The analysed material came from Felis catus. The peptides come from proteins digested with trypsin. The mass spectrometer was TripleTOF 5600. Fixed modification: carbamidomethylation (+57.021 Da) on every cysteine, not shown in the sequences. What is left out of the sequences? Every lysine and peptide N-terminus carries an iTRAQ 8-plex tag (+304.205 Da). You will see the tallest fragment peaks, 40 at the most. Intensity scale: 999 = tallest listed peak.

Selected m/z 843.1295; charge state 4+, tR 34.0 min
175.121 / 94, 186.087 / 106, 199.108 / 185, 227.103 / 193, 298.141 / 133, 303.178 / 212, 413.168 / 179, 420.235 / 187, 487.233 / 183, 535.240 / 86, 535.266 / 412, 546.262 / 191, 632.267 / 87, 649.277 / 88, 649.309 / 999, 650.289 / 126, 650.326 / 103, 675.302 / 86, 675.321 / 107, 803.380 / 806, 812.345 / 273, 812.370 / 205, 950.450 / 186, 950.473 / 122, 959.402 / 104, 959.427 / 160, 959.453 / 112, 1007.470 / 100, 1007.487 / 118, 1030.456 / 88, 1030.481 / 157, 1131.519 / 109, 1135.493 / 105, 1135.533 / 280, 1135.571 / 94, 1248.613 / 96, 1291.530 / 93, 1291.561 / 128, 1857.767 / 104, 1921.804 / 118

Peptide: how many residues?
27 residues long.

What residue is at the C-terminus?
R = arginine.

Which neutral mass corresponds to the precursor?
With 1.00728 as the proton mass, (m/z − 1.00728) × 4 = 3368.489 Da.

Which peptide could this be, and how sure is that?
DDNPGFGQLVTPEADAM(+15.99)CTAFHENEQR
Confidence: 0.98

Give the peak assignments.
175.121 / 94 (y1), 186.087 / 106 (internal-GQ), 199.108 / 185 (internal-TP), 227.103 / 193 (internal-PE), 298.141 / 133 (internal-PEA), 303.178 / 212 (y2), 413.168 / 179 (internal-PEAD), 420.235 / 187 (b1), 487.233 / 183 (internal-PGFGQ), 535.240 / 86 (?), 535.266 / 412 (b2), 546.262 / 191 (y4), 632.267 / 87 (?), 649.277 / 88 (?), 649.309 / 999 (b3), 650.289 / 126 (?), 650.326 / 103 (?), 675.302 / 86 (y5), 675.321 / 107 (?), 803.380 / 806 (b5), 812.345 / 273 (?), 812.370 / 205 (y6), 950.450 / 186 (b6), 950.473 / 122 (?), 959.402 / 104 (?), 959.427 / 160 (y7), 959.453 / 112 (?), 1007.470 / 100 (b7), 1007.487 / 118 (?), 1030.456 / 88 (?), 1030.481 / 157 (y8), 1131.519 / 109 (y9), 1135.493 / 105 (?), 1135.533 / 280 (b8), 1135.571 / 94 (?), 1248.613 / 96 (b9), 1291.530 / 93 (?), 1291.561 / 128 (y10), 1857.767 / 104 (?), 1921.804 / 118 (y16)

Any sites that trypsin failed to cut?
None were missed.